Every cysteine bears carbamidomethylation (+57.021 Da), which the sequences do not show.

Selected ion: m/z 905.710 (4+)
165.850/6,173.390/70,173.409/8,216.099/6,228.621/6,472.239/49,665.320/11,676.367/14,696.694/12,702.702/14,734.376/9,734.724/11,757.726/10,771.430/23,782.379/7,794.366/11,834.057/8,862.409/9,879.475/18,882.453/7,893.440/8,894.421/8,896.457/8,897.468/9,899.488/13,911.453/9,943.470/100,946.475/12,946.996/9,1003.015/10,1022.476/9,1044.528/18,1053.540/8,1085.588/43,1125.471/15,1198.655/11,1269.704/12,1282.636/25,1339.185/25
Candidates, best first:
  HADELVEVETTNTGKPVALTLSEEIPPM[Oxidation]ADQIR (90%)
PTMs: oxidation on M28
Formula: C155H255N41O56S
Calculated mass: 3618.8087 Da
Share of listed intensity explained: 49%
Cleavages seen: 9 of 32
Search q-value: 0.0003
Protein match: Gamma-aminobutyraldehyde dehydrogenase (prr, A0A0D8FY51)
Precursor neutral mass: 3618.811 Da
Order taken from the database: H1-V6, T10-A18, L21-E24, P26-R33
Assigned peaks: 216.099 int(TN) | 472.239 y8++ | 665.320 b6 | 702.702 b20+++ | 794.366 b7 | 879.475 y8-CH4SO | 893.440 b8 | 943.470 y8 | 946.475 b18++ | 1003.015 b19++ | 1022.476 b9 | 1044.528 b20-H2O++ | 1053.540 b20++ | 1282.636 b24++ | 1339.185 b25++

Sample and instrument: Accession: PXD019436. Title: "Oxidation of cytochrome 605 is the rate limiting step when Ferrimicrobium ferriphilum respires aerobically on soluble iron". Origin (species): Ferrimicrobium acidiphilum DSM 19497. Cells lysed in 1% SDS with sonication, reduced with TCEP, alkylated with iodoacetamide, chloroform-methanol precipitated, trypsin digested, SepPak cleaned, basic reverse phase fractionated into 12 fractions; nano C18 LC on Orbitrap Fusion, DDA HCD. Experimental condition: run type: fraction series; strain: DSM 19497; material: cells; fraction: basic reverse phase fraction 07. Proteins were digested with trypsin. The measurements used Orbitrap Fusion as the mass spectrometer and HCD for fragmentation.